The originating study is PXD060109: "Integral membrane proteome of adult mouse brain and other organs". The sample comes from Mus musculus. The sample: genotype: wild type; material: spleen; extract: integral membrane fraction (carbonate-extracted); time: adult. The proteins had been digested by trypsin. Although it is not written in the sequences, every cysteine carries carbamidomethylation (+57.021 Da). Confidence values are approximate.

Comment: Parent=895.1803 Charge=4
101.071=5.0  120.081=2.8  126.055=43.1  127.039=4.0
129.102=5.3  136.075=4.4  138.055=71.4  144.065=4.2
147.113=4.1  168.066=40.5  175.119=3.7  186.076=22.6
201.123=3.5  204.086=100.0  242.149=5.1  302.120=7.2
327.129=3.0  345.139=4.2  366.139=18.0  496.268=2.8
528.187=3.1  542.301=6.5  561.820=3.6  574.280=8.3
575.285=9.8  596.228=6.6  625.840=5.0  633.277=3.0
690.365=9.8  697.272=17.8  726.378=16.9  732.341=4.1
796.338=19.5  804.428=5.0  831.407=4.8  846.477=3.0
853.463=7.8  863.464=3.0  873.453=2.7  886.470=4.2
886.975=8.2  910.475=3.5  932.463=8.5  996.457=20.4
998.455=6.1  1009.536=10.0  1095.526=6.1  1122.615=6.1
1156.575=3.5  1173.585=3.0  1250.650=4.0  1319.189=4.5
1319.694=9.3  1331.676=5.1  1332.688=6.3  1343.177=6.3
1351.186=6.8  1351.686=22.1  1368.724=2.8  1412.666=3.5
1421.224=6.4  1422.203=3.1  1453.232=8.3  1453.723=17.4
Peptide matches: no confident match
Neutral mass: 3576.692 Da